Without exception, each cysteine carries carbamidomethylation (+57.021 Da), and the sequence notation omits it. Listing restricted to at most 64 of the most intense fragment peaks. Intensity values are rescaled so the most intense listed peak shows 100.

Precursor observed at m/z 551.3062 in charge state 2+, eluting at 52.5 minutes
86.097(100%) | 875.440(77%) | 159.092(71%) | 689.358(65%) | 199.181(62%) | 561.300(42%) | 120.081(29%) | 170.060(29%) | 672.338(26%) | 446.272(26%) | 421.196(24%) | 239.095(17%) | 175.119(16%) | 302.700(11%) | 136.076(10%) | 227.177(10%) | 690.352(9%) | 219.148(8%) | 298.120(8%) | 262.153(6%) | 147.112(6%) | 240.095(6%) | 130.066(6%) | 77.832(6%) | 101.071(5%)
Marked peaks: L/I immonium 86.097, y7+ 875.440, W immonium 159.092, y6+ 689.358, a2+ 199.181, y5+ 561.300, y6-NH3+ 672.338, y4+ 446.272, y1+ 175.119, b2+ 227.177, y2+ 262.153, Q immonium 101.071
Sequence: LLWQDALSR [high]
Matched intensity: 75%; Backbone bonds with an ion: 6 of 8

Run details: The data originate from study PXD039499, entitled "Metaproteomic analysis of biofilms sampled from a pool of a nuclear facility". The sample: organism: biofilm bacterial community (Sphingomonas, Caulobacter, Acidovorax); material: biofilm scraped from pool wall; setting: storage pool for radioactive materials in a nuclear facility. Protease for the digest: trypsin. MS/MS acquired on Q Exactive HF.